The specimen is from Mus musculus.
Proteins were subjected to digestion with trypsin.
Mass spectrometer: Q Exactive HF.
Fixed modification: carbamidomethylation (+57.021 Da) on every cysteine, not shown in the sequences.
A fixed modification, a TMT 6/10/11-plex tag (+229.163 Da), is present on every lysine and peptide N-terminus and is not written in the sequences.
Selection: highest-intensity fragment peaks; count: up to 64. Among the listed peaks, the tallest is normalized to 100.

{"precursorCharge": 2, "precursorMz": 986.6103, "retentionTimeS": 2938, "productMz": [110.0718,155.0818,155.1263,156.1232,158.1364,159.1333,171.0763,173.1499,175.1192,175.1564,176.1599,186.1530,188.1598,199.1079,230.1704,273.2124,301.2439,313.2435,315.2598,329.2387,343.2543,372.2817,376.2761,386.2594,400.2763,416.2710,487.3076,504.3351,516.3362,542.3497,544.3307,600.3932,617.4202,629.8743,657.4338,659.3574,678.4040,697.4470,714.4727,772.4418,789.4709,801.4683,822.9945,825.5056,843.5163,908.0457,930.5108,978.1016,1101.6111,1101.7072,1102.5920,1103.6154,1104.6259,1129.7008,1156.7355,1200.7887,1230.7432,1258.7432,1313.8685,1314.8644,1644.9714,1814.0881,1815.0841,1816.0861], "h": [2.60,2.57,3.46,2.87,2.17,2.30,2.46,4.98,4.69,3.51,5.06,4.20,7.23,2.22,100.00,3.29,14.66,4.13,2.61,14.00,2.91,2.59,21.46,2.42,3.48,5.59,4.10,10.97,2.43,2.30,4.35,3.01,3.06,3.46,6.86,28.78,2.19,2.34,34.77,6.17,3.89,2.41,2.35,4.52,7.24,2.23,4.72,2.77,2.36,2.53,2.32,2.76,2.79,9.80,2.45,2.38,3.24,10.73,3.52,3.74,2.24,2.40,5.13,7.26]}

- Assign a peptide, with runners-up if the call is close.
  VSQDLKEPLQK
Estimated probability: 0.99

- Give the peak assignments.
  whole tag: 230.1704
y4: 714.4727
b4: 659.3574
y1: 376.2761
a1: 301.2439
b1: 329.2387
y2: 504.3351
b7: 1258.7432
b6: 1129.7008
y5: 843.5163
y7 2+: 657.4338
b5: 772.4418
b2: 416.2710
y5-H2O: 825.5056
b3: 544.3307
y2-NH3: 487.3076
y7 M+1: 1314.8644
y7: 1313.8685
b7 2+: 629.8743
a7: 1230.7432
y3: 617.4202
y3-NH3: 600.3932
precursor-NH3 2+: 978.1016
a6: 1101.7072
a3: 516.3362
y4-NH3: 697.4470
b8 2+: 678.4040

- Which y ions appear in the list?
  y1, y2, y3, y4, y5 and y7.

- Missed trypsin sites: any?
  1 missed, following K6.